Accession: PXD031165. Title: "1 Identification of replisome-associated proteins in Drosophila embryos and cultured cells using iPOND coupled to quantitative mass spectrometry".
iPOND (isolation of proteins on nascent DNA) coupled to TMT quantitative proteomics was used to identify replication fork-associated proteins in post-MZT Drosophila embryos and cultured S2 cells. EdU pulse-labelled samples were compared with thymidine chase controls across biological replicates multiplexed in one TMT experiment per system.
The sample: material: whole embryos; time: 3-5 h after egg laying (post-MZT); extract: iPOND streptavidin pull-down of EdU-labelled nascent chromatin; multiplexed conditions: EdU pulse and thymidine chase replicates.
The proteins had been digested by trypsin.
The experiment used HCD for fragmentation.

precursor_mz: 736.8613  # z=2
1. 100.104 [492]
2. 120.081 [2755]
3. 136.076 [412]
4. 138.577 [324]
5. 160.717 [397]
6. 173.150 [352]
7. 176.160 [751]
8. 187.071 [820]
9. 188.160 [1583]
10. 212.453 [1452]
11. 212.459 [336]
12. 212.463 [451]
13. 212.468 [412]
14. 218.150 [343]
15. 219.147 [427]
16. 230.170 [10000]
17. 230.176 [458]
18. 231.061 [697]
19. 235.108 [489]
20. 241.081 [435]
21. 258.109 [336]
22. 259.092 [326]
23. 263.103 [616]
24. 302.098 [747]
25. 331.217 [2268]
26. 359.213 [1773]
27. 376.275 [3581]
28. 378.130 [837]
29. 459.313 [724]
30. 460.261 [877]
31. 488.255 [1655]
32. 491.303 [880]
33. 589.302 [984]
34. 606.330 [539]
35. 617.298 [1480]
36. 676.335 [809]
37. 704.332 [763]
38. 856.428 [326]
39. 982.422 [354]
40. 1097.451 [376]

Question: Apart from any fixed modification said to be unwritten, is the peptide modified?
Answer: Yes, the peptide has a TMT 6/10/11-plex tag on the N-terminus and a TMT 6/10/11-plex tag on K8.

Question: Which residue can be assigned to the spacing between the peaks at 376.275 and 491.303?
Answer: That is a gap of 115.028, so it matches aspartate (D) (residue mass 115.027).

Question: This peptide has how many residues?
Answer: Number of residues: 8.

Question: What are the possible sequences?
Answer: (+229.16)-EEESYDDK(+229.16)
How sure: high, 99%

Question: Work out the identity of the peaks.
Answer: 230.170: whole tag | 376.275: y1 | 331.217: a1 | 359.213: b1 | 488.255: b2 | 617.298: b3 | 589.302: a3 | 491.303: y2 | 460.261: a2 | 676.335: a4 | 704.332: b4 | 606.330: y3 | 136.076: imm(Y) | 1097.451: b7 | 982.422: b6 | 856.428: y5

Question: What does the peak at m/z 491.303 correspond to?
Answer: At m/z 491.303: y2, corresponding to the last 2 residues (DK), charge 1+.

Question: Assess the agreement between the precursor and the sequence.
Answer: Expected m/z 736.8615; deviation -0.2 ppm.